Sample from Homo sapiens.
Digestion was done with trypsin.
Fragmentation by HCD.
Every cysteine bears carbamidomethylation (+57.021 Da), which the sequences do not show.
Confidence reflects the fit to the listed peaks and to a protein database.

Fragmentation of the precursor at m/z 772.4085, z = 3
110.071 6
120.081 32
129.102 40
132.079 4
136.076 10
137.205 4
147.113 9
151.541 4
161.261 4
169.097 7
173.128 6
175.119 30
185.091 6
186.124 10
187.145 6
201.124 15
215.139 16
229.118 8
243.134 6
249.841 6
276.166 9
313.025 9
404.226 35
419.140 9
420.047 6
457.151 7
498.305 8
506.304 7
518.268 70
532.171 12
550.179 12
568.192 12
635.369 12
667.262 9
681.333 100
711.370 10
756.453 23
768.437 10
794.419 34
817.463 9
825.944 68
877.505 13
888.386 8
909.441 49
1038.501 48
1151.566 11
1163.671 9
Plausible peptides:
  GKNVVHQLSVTLEDLYNGATR isolated at M+1	moderate
  GKNVVHQ(+0.98)LSVTLEDLYNGATR	very weak
The 1 Da shift has two readings: isotope or deamidation.
Protein: DnaJ homolog subfamily A member 1 (DNAJA1, P31689) | Taxon: Homo sapiens | Observed mass: 2314.204 Da (M+1 peak)
Fragment assignments for the first candidate: y6 at 681.333, y5 at 518.268, y8 at 909.441, y9 at 1038.501, y4 at 404.226, y7 at 794.419, y1 at 175.119, TL internal at 215.139, LS internal at 201.124, b6 at 635.369, y10 at 1151.566, Y immonium at 136.076, b2 at 186.124, b15^2 at 817.463, y2 at 276.166, b11 at 1163.671, b5 at 498.305, DL internal at 229.118, b2-17 at 169.097, LS-28 internal at 173.128, LE internal at 243.134, TL-28 internal at 187.145, H immonium at 110.071